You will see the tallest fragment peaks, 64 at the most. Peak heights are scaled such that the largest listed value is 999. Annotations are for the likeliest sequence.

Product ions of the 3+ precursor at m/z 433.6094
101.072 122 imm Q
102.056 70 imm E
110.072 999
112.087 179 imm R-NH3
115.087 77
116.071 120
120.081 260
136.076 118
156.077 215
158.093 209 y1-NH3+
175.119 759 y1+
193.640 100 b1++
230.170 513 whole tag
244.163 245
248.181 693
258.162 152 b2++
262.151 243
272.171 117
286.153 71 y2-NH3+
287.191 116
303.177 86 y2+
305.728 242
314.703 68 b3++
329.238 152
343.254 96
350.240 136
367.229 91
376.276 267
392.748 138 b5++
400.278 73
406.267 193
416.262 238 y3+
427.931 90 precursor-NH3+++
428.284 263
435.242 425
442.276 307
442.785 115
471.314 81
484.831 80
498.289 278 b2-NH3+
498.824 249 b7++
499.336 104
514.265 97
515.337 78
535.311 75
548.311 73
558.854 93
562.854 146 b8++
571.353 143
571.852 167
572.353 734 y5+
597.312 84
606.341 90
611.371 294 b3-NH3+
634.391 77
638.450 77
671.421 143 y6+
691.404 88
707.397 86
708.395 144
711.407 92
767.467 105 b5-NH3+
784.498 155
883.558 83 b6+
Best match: (tmt)-RELVGVLQR
Conf.: 0.99
Modifications: a TMT 6/10/11-plex tag on the N-terminus
Elemental formula: C54[13C]4H104N17[15N]O15
Monoisotopic mass: 1297.8033 Da
Matched intensity: 39%
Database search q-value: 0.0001
Precursor neutral mass: 1297.806 Da

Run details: Taxonomy: Rattus norvegicus. Recorded for this sample: material: adenohypophysis; multiplexed conditions: negative control and GnRH (gonadorelin) treated. The proteins had been digested by trypsin. Recorded with HCD fragmentation (instrument: Q Exactive HF).